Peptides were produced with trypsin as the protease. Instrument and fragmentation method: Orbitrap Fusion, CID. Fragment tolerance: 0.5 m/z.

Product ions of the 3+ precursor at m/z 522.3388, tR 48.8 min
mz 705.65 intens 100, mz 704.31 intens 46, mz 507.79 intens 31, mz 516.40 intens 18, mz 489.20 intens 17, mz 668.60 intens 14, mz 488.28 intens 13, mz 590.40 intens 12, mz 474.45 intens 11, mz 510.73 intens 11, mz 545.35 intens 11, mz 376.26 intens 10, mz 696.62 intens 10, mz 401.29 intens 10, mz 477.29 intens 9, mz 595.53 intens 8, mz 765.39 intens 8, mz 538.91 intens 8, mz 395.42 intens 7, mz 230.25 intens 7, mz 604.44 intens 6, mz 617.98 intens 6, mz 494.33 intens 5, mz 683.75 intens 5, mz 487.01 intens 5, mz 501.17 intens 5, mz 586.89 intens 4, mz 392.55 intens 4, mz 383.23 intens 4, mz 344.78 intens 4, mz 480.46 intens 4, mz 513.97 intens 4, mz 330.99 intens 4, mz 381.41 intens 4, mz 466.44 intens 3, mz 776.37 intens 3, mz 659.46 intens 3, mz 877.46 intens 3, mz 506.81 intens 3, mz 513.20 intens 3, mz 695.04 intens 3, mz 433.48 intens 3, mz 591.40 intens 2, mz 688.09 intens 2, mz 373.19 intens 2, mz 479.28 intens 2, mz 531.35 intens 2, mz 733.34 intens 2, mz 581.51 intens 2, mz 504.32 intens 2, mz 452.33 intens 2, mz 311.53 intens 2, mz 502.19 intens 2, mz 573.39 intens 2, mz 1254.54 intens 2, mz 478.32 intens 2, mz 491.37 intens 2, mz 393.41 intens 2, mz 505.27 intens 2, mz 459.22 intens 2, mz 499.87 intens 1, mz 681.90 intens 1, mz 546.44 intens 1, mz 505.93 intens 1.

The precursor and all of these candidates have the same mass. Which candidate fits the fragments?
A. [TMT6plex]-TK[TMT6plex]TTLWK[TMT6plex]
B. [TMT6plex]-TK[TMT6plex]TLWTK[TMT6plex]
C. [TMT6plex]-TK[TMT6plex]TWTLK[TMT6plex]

(C)
Matched b and y ions per candidate: 10 for A, 10 for B and 13 for C.

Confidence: 99%
Peak assignments: p-H2O+++ = 516.40; y2 = 489.20; b4++ = 488.28; y3 = 590.40; y1 = 376.26; b6++ = 595.53; b5++ = 538.91; b3++ = 395.42; y6++ = 617.98; b2++ = 344.78; y4 = 776.37; y5 = 877.46; y3 13C = 591.40